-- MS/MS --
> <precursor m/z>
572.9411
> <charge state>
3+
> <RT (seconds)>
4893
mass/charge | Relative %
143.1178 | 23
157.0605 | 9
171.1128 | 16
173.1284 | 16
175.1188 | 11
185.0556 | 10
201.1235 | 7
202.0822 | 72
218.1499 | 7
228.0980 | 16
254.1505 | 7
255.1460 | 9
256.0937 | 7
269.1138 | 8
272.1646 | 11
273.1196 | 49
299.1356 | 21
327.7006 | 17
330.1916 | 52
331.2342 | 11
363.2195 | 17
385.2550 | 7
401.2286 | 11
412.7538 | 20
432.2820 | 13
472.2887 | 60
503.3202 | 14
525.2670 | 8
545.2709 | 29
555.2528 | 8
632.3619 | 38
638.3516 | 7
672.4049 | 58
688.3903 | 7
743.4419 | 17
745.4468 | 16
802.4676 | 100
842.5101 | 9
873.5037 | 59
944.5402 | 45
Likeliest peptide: TATTGM(ox)VTGEPHM(ox)PVR
Chance of being right: 0.45
Next best: anything else [0.55]
Fragment annotation: 175.1188: y1+, 688.3903: y6-CH4SO+
Probable second peptide in the scan: SNAAGIEATLAK, 2+, precursor 573.31. Ions: 202.0822: b2+, 218.1499: y2+, 273.1196: b3+, 331.2342: y3+, 432.2820: y4+, 503.3202: y5+, 632.3619: y6+, 745.4468: y7+, 802.4676: y8+, 873.5037: y9+, 944.5402: y10+

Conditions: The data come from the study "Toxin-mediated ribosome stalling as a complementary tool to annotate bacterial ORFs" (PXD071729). The sample derives from Mycobacterium tuberculosis H37Rv. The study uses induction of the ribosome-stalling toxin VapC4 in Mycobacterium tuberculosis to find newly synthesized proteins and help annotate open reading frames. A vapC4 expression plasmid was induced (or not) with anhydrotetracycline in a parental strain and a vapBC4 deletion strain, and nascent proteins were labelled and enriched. Enzymatic digestion was performed using trypsin. Run on Orbitrap Eclipse.